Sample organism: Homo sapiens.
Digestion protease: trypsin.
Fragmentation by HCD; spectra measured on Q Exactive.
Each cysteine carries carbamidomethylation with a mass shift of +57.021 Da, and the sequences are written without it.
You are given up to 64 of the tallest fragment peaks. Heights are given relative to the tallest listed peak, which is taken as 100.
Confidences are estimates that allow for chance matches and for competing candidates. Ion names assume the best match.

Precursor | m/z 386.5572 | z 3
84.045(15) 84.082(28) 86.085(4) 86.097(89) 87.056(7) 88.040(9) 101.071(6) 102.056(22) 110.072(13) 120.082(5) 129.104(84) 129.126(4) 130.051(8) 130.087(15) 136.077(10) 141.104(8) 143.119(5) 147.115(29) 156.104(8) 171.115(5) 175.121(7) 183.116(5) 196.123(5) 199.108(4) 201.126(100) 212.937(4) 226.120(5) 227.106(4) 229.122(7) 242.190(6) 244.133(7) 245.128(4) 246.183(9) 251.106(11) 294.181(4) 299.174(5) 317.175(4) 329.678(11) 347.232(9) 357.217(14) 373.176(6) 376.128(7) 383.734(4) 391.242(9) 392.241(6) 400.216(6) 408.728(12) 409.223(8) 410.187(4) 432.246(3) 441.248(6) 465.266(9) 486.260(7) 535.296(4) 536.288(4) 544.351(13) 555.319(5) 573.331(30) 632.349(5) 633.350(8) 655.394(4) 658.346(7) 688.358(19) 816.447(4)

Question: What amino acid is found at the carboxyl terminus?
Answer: Lysine (K)

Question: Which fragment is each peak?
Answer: 147.12 = y1 +K; 246.18 = y2 +V; 347.23 = y3 +T; 573.33 = y5 +PE; 688.36 = y6 +D; 816.45 = y7 +K; 408.73 = y7^2; 465.27 = y8^2 +L; 229.12 = b2 +DI; 129.10 = y1-H2O; 130.09 = y1-NH3; 555.32 = y5-H2O; 400.22 = y7-NH3^2; 88.04 = a1; 201.13 = a2; 199.11 = int PE-CO; 227.11 = int PE; 242.19 = int LK; 244.13 = int KD; 357.22 = int LKD; 84.05 = imm E-H2O; 84.08 = imm K-NH3; 86.10 = imm L/I; 102.06 = imm E

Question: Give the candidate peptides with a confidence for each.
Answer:
- DILKDPETVK, high, 99%

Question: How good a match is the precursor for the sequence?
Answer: Since the calculated m/z is 386.5519, the error works out to +13.6 ppm.

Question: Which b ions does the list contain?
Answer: b2.